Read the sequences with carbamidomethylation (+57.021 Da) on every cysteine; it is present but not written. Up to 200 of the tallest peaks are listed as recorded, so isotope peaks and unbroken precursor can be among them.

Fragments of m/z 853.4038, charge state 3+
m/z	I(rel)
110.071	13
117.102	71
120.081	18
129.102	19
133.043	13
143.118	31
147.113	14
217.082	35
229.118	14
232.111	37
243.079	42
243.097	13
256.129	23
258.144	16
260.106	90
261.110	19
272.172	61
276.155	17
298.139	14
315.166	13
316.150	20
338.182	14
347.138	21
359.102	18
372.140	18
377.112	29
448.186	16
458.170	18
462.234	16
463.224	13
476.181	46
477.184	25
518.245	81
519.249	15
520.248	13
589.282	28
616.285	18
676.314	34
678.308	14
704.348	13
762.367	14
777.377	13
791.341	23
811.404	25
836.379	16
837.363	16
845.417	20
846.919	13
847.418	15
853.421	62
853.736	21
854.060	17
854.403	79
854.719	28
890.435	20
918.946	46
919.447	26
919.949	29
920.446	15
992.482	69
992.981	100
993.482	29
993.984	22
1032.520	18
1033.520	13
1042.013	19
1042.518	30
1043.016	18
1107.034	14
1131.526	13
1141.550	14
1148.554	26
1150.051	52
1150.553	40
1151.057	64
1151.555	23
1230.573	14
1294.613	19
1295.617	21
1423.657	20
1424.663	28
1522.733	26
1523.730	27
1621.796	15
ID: VCSEVFGSAVVEFDKIDSAP(ox)EEK
Conf.: 75%
Close rivals: none of these [25%]
Neutral mass: 2557.190 Da
Annotation:
| m/z | ion |
|---|---|
| 147.11 | y1 |
| 276.16 | y2 |
| 518.25 | y4 |
| 589.28 | y5 |
| 676.31 | y6 |
| 791.34 | y7 |
| 1032.52 | y9 |
| 1294.61 | y11 |
| 1423.66 | y12 |
| 1522.73 | y13 |
| 1621.80 | y14 |
| 811.40 | y14^2 |
| 846.92 | y15^2 |
| 890.44 | y16^2 |
| 918.95 | y17^2 |
| 992.48 | y18^2 |
| 1042.01 | y19^2 |
| 1150.05 | y21^2 |
| 260.11 | b2 |
| 347.14 | b3 |
| 476.18 | b4 |
| 129.10 | y1-H2O |
| 258.14 | y2-H2O |
| 458.17 | b4-H2O |
| 232.11 | a2 |
| 448.19 | a4 |
| 217.08 | int(SE) |
| 229.12 | int(EV) |
| 243.10 | int(P(ox)E) |
| 298.14 | int(SEV-H2O) |
| 315.17 | int(GSAV) |
| 316.15 | int(SEV) |
| 359.10 | int(CSE-H2O) |
| 372.14 | int(P(ox)EE) |
| 377.11 | int(CSE) |
| 120.08 | imm F |
| 133.04 | imm C(cam) |
| 261.11 | b2 iso1 |
| 477.18 | b4 iso1 |
| 519.25 | y4 iso1 |
| 847.42 | y15^2 iso1 |
| 919.45 | y17^2 iso1 |
| 919.95 | y17^2 iso2 |
| 920.45 | y17^2 iso3 |
| 992.98 | y18^2 iso1 |
| 993.48 | y18^2 iso2 |
| 993.98 | y18^2 iso3 |
| 1033.52 | y9 iso1 |
| 1042.52 | y19^2 iso1 |
| 1043.02 | y19^2 iso2 |
| 1150.55 | y21^2 iso1 |
| 1151.06 | y21^2 iso2 |
| 1151.56 | y21^2 iso3 |
| 1295.62 | y11 iso1 |
| 1424.66 | y12 iso1 |
| 1523.73 | y13 iso1 |

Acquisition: Experimental condition: material: biological traces on historical clothing; extract: SDS-PAGE single band, trypsin digest. The protease used was trypsin. Instrument = Orbitrap Astral.